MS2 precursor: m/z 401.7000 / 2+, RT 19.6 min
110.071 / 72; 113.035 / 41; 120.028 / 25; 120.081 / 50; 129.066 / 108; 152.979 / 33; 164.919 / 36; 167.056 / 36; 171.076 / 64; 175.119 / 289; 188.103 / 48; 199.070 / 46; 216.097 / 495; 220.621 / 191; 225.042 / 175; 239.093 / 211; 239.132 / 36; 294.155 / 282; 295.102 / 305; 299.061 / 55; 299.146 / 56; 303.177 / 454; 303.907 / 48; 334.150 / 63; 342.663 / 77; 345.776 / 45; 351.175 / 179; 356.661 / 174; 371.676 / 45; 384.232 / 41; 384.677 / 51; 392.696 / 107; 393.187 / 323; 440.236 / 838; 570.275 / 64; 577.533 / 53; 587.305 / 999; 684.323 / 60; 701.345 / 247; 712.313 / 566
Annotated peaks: [(587.305, "y4"), (440.236, "y3"), (216.097, "b2"), (303.177, "y2"), (393.187, "prec-NH3++"), (175.119, "y1"), (294.155, "y4++"), (701.345, "y5"), (351.175, "y5++"), (392.696, "prec-H2O++"), (342.663, "y5-NH3++"), (110.071, "H immonium"), (570.275, "y4-NH3"), (684.323, "y5-NH3"), (120.081, "F immonium"), (188.103, "a2"), (199.070, "b2-NH3")]
Leading candidate: TNFHQR, 99%
Modifications: none | Chemical formula: C34H51N13O10 | Calculated monoisotopic mass: 801.3882 Da | Precursor mass error: -3.4 ppm | Share of listed intensity explained: 65% | Bond coverage: 5 of 5 | Protein: Vacuolar protein sorting-associated protein 26A (VPS26A, O75436) | Observed mass: 801.385 Da

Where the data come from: The sample is from Homo sapiens. For digestion, trypsin was used. MS2 fragmentation method: HCD.